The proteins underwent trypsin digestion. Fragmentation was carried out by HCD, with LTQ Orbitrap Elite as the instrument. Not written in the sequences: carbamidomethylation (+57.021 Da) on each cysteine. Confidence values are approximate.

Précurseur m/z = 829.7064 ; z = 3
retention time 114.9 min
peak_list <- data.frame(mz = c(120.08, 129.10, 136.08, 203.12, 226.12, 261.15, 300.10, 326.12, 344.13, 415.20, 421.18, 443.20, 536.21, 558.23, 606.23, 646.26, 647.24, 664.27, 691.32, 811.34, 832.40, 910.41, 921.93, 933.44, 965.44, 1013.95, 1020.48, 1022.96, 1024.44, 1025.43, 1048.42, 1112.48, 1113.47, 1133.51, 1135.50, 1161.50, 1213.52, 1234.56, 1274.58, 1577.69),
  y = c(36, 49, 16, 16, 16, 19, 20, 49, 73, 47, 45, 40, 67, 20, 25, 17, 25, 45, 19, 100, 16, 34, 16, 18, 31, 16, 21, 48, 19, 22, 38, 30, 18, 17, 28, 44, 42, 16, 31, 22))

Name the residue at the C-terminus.
Lysine (K).

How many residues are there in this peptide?
Residue count: 21.

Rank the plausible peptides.
(pyro)-QTMVDSSCRILTSDVFQDCNK [99%]

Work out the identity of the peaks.
* 120.08 = Imm-F
* 129.10 = y1-H2O
* 261.15 = y2
* 326.12 = b3-H2O
* 344.13 = b3
* 415.20 = a4
* 421.18 = y3
* 443.20 = b4
* 536.21 = y4
* 558.23 = b5
* 646.26 = y5-H2O
* 647.24 = y5-NH3
* 664.27 = y5
* 811.34 = y6
* 910.41 = y7
* 921.93 = y15++
* 965.44 = y16++
* 1013.95 = y17-H2O++
* 1022.96 = y17++
* 1025.43 = y8
* 1048.42 = b9
* 1112.48 = y9
* 1133.51 = a10
* 1161.50 = b10
* 1213.52 = y10
* 1274.58 = b11
* 1577.69 = b14

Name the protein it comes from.
von Willebrand factor (VWF, P04275), residues 1053 to 1073.

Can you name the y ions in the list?
y2, y3, y4, y5, y6, y7, y8, y9, y10, y15, y16 and y17.

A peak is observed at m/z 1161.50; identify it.
Peak at m/z 1161.50, assigned b10: the first 10 residues (QTMVDSSCRI), charge 1+.